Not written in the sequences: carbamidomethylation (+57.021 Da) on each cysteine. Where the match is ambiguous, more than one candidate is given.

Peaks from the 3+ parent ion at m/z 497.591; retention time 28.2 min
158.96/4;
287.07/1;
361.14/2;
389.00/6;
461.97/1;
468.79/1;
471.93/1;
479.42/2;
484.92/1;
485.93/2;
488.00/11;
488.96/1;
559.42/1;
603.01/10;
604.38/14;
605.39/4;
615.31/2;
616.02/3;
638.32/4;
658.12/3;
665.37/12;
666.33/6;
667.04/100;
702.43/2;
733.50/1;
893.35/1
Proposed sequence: SAGASSLAINTHSFK - 0.90
PTMs: none; Theoretical neutral mass: 1489.7525 Da; Matched intensity: 60%; Measured neutral mass: 1489.751 Da; Order not shown by the fragments: S1-A2, S5-K15
Ions assigned: 667.04 = y13++, 603.01 = y11++, 158.96 = b2, 638.32 = y12++

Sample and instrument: Organism: Verticillium longisporum. Sample details: strain: Vl43; material: culture supernatant (exoproteome); medium: simulated xylem medium; time: 4 days in test medium after 4 days pre-culture. The proteins were cleaved with trypsin. Spectra from LTQ Orbitrap Velos, fragmentation method CID. Expect fragment mass errors of up to 0.5 m/z.